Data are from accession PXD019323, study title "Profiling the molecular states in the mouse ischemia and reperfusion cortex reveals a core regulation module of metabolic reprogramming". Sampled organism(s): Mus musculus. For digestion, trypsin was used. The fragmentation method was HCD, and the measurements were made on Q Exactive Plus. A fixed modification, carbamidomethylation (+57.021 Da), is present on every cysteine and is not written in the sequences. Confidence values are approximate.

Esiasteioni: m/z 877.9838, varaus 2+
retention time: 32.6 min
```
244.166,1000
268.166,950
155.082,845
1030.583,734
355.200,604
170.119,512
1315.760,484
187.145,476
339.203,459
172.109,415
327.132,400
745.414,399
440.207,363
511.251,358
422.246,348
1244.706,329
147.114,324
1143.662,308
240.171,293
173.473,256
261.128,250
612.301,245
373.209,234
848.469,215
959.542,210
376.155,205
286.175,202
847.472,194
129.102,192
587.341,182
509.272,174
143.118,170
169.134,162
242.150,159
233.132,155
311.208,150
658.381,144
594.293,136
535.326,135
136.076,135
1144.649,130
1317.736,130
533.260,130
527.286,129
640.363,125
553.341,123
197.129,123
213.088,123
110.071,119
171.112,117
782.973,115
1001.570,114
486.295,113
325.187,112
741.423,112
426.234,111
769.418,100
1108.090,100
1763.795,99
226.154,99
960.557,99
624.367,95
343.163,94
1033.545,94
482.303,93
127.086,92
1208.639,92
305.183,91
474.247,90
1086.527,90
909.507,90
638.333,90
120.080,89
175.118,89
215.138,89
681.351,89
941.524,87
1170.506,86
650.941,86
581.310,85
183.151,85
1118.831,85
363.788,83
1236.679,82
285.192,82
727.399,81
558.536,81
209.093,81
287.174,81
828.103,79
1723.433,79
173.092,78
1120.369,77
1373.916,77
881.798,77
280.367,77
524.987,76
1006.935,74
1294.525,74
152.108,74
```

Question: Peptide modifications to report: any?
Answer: Yes. Mods: hydroxyisobutyrylation on K10.

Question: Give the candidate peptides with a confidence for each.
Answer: GDPGLATIAK[+86.0368]SATIEPK
Chance of being right: 90%

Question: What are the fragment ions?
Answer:
129.102 y1-H2O
147.114 y1
226.154 y2-H2O
242.150 int(GLA)
244.166 y2
268.166 int(PGL)
286.175 int(LAT)
327.132 b4
339.203 int(PGLA)
355.200 y3-H2O
373.209 y3
486.295 y4
511.251 b6
587.341 y5
594.293 b7-H2O
612.301 b7
640.363 y6-H2O
658.381 y6
727.399 y7-H2O
745.414 y7
941.524 y8-H2O
959.542 y8
1030.583 y9
1143.662 y10
1244.706 y11
1315.760 y12

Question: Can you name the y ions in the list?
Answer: y1, y2, y3, y4, y5, y6, y7, y8, y9, y10, y11 and y12.